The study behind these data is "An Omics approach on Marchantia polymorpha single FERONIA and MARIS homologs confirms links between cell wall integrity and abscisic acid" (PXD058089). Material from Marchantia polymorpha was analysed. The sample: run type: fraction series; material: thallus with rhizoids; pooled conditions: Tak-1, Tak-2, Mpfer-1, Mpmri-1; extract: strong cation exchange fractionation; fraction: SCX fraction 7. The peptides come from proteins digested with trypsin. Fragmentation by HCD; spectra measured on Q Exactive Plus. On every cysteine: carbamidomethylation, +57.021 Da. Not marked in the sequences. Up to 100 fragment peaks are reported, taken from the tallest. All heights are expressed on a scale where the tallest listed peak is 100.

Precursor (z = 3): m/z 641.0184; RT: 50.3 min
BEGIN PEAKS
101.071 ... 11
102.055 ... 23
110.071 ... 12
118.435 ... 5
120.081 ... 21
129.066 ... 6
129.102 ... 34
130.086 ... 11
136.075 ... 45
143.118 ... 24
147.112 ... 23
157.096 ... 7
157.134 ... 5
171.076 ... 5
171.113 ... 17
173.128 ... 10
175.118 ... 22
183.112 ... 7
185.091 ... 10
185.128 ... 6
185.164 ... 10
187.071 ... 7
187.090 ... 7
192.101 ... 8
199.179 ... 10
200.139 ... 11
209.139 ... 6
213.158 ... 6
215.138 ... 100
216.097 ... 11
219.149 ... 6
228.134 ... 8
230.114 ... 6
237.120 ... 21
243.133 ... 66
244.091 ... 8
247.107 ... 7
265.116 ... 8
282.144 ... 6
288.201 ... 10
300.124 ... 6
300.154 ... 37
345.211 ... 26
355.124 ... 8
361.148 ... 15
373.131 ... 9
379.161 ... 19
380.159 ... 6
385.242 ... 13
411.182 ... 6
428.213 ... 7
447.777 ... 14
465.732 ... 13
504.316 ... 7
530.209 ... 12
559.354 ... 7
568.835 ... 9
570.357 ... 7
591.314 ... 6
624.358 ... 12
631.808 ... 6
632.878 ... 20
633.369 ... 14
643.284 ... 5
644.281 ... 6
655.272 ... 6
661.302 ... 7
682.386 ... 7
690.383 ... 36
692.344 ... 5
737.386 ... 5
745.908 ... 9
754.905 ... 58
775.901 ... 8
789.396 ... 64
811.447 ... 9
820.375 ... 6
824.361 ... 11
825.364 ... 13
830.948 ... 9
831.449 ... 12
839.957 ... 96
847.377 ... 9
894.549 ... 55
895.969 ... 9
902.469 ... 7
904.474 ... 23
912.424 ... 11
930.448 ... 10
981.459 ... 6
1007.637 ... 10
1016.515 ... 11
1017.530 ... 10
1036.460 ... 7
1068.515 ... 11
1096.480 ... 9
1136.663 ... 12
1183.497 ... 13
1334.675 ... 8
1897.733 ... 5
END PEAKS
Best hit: LEGLEDQELPARPKPTK
Confidence: 99%
Error: +0.9 ppm
Intensity explained: 55%
Bond coverage: 12 of 16
Measured neutral mass: 1920.033 Da
Assigned peaks:
immonium Q	101.071
immonium E	102.055
y1-H2O+	129.102
y1-NH3+	130.086
int GL-CO	143.118
y1+	147.112
int GL	171.113
int EG	187.071
a2+	215.138
int DQ-CO	216.097
b2+	243.133
int DQ	244.091
b3-H2O+	282.144
b3+	300.154
y3+	345.211
int EDQ-H2O	355.124
int EDQ	373.131
y8++	447.777
y9++	504.316
y10++	568.835
y5+	570.357
y11-NH3++	624.358
y11++	632.878
y12++	690.383
y13-H2O++	745.908
y13++	754.905
y14++	811.447
y15-H2O++	830.948
y15-NH3++	831.449
y15++	839.957
y8+	894.549
y16-NH3++	895.969
y16++	904.474
y9+	1007.637
y10+	1136.663